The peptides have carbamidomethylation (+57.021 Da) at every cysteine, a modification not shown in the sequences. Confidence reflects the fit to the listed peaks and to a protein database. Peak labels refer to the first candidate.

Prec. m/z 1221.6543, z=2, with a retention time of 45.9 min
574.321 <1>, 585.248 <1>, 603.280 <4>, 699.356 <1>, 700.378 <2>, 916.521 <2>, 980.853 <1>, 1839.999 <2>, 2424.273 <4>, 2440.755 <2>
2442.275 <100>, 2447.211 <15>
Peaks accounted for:
574.321,y6+
916.521,y10+
1839.999,y19+
603.280,b7+
2442.275,precursor+
Best hit: SSGSNGIPIGAFNVPQGSVVVTAAGR (60%)
Measured neutral mass: 2441.294 Da

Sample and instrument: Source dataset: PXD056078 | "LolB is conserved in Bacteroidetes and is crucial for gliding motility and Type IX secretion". Source species: Flavobacterium johnsoniae. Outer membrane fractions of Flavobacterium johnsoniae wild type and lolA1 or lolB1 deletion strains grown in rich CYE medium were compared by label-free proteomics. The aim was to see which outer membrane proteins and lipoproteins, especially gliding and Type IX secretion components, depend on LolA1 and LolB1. The digest was prepared with trypsin. MS/MS acquired on timsTOF Pro.